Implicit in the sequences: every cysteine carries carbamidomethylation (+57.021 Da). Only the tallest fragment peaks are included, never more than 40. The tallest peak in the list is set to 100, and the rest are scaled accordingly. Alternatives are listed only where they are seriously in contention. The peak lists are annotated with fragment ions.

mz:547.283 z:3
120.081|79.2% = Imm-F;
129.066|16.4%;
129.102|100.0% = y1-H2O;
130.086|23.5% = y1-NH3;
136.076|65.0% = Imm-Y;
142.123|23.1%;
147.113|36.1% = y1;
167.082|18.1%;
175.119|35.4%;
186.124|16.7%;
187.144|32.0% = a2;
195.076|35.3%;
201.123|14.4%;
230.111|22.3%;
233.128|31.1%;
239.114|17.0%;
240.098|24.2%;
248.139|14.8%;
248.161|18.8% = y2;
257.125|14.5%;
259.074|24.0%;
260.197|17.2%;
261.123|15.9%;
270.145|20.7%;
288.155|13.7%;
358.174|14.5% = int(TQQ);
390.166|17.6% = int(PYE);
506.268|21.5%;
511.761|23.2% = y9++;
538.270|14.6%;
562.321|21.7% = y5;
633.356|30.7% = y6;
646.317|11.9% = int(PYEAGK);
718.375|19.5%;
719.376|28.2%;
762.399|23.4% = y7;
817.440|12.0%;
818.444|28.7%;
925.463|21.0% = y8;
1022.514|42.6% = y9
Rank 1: ITQQFPYEAGKETK
Match confidence: 99%
PTMs: none
Monoisotopic mass: 1638.8253 Da
Intensity explained: 53%
Backbone bonds with an ion: 7 of 13
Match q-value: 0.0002
Observed mass: 1638.827 Da
Order not shown by the fragments: I1-F5, G10-E12

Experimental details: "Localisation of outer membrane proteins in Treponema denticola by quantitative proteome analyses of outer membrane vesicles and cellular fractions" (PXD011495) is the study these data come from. The analysed material came from Treponema denticola ATCC 35405. Recorded for this sample: strain: ATCC 35405. Proteolysis: trypsin. Spectra were acquired on Q Exactive.